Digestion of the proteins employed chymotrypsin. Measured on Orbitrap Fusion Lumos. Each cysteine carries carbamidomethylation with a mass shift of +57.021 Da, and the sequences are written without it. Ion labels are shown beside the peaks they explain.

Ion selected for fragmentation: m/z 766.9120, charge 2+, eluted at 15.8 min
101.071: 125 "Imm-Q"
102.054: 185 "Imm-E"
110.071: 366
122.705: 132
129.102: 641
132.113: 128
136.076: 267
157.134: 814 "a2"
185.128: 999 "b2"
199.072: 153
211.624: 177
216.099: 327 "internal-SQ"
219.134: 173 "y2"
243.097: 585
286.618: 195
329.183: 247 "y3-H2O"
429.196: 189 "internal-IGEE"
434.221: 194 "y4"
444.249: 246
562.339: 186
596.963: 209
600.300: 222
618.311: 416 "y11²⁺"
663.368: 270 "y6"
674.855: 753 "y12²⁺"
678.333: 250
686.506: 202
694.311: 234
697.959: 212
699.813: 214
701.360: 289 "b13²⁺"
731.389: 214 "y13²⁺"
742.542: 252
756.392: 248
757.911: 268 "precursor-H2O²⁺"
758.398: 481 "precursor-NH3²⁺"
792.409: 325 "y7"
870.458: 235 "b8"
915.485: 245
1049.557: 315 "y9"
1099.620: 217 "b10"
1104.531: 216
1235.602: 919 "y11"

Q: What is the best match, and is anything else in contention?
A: ALIGEEKETKSQSL [very high, 99%]

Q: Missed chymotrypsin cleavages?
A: 1, after L2.

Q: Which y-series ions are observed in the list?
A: y2, y4, y6, y7, y9, y11, y12 and y13.

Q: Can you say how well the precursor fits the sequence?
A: Referenced to the computed m/z of 766.9120, the error is +0.1 ppm.